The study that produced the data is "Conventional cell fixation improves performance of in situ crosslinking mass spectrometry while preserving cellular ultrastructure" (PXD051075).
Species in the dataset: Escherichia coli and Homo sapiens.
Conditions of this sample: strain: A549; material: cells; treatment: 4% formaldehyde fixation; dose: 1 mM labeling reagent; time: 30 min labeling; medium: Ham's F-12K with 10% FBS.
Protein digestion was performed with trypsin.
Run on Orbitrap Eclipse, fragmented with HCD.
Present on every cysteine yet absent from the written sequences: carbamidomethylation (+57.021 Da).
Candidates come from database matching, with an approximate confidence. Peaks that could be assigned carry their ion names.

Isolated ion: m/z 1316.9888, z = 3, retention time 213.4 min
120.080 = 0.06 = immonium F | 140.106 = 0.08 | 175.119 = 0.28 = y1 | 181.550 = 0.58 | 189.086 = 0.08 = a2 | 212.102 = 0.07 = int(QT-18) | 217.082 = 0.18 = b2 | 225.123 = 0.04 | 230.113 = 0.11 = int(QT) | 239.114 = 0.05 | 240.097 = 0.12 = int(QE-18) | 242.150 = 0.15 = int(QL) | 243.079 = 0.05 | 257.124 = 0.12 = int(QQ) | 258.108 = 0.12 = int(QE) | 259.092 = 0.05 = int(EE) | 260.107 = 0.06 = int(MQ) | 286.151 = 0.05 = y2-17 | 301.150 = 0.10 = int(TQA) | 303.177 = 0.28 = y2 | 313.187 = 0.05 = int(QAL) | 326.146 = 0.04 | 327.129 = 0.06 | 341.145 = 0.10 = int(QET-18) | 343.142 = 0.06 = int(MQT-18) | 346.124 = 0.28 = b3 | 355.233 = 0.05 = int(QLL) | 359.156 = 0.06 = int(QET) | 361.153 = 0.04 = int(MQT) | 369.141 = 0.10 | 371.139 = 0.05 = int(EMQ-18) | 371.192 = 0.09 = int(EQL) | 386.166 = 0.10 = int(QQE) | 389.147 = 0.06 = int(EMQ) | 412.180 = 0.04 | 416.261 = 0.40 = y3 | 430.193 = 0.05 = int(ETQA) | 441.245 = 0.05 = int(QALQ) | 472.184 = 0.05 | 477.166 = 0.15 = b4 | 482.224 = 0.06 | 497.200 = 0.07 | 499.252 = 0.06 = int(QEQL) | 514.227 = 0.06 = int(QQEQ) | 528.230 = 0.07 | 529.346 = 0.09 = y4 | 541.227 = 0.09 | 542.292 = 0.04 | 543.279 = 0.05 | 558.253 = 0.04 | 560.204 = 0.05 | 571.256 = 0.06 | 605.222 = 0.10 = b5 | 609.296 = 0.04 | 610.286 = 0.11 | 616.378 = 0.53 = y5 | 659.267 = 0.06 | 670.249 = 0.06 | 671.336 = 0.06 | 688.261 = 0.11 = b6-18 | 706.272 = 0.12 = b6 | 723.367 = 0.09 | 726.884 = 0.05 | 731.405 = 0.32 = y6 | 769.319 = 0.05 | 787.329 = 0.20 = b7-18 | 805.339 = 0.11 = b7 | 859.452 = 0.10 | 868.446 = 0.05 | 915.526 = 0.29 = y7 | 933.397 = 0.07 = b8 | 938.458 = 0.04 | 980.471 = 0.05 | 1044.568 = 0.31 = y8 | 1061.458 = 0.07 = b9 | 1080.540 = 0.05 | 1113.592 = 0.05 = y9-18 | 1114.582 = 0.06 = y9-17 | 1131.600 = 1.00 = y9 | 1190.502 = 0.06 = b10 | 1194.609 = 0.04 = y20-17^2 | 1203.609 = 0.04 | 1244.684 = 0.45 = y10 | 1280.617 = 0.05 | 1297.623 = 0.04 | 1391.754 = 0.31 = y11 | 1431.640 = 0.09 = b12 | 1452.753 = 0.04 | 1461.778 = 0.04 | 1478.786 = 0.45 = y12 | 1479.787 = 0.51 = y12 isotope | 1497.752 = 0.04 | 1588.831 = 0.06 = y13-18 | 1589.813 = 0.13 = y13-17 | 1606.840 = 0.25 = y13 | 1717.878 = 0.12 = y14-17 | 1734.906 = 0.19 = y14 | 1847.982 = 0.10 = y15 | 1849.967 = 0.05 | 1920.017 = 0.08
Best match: SEEMQTVQQEQLLQETQALQQSFLSEK[Propionyl]DSLLQR (fairly confident)
Modified residues: propionylation on K27
Monoisotopic mass: 3947.9422 Da
Bond coverage: 25 of 32
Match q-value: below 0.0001
Protein: Plectin (PLEC, Q15149)
Residues: 2610-2642
Species: Homo sapiens
Order not fixed by the main ion series: S1-E2, Q11-L12, L13-A18